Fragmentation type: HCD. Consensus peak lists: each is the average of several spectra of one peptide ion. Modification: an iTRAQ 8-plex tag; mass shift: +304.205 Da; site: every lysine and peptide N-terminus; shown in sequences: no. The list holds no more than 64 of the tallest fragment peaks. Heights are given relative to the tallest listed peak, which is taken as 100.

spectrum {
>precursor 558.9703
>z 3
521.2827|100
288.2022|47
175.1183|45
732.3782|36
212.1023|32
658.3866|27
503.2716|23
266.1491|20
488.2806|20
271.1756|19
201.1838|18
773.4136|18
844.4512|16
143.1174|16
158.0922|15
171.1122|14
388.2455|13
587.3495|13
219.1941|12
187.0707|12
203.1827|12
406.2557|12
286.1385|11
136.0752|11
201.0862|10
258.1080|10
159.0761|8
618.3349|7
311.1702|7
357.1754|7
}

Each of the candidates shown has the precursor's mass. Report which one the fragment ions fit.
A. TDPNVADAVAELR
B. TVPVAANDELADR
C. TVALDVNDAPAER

A
The counts of b and y ions that match are 11 for A, 2 for B and 2 for C.

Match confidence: high
Peak identities: int. VA-CO at 143.12, y1-NH3 at 158.09, int. AD-CO at 159.08, int. VA at 171.11, y1 at 175.12, int. AD at 187.07, int. AE at 201.09, int. PN at 212.10, int. ADA at 258.11, y2-NH3 at 271.18, int. VAD at 286.14, y2 at 288.20, int. PNV at 311.17, int. VADA at 357.18, b1 at 406.26, y4 at 488.28, b2-H2O at 503.27, b2 at 521.28, y5 at 587.35, b3 at 618.33, y6 at 658.39, b4 at 732.38, y7 at 773.41, y8 at 844.45